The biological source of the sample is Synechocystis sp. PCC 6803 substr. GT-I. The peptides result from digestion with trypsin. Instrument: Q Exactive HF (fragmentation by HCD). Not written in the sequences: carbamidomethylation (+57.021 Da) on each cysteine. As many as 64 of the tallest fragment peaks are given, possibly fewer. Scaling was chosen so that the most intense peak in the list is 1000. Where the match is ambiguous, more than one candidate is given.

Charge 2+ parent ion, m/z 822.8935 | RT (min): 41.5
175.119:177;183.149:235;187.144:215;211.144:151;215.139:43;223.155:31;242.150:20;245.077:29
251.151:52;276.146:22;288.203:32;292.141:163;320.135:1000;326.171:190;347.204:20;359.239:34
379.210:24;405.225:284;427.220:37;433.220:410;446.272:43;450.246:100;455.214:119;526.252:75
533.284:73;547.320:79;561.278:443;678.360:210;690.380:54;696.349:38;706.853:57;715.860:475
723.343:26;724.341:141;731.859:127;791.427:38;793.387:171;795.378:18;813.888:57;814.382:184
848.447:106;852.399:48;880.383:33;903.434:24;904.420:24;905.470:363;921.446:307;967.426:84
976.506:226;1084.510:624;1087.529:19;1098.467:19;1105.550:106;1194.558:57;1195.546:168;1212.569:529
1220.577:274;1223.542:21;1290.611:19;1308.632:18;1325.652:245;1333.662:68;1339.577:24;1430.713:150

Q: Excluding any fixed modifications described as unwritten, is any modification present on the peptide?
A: Yes, the following: cyclisation to pyroglutamate on the N-terminus.

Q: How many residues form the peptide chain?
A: Residues: 14.

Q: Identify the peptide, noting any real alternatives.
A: {"[-17.0265]-QAHLQYQDMTSAIR": "99%"}

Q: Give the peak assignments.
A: {"y(1)": 175.12, "int. HL-CO": 223.16, "int. LQ": 242.15, "int. HL": 251.15, "y(2)": 288.20, "a(3)": 292.14, "b(3)": 320.14, "y(3)": 359.24, "int. HLQ": 379.21, "a(4)": 405.23, "b(4)": 433.22, "y(4)": 446.27, "int. AHLQ": 450.25, "a(5)": 533.28, "y(5)": 547.32, "b(5)": 561.28, "y(6)": 678.36, "a(6)": 696.35, "y(12)-NH3++": 723.34, "b(6)": 724.34, "y(12)++": 731.86, "y(7)": 793.39, "precursor-H2O++": 813.89, "precursor-NH3++": 814.38, "b(7)": 852.40, "y(8)-H2O": 903.43, "y(8)-NH3": 904.42, "y(8)": 921.45, "b(8)": 967.43, "y(9)": 1084.51, "b(9)": 1098.47, "y(10)-H2O": 1194.56, "y(10)-NH3": 1195.55, "y(10)": 1212.57, "y(11)-NH3": 1308.63, "y(11)": 1325.65, "b(12)-H2O": 1339.58}

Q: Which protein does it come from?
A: Probable phosphoketolase (slr0453, P74690), residues 603 to 616.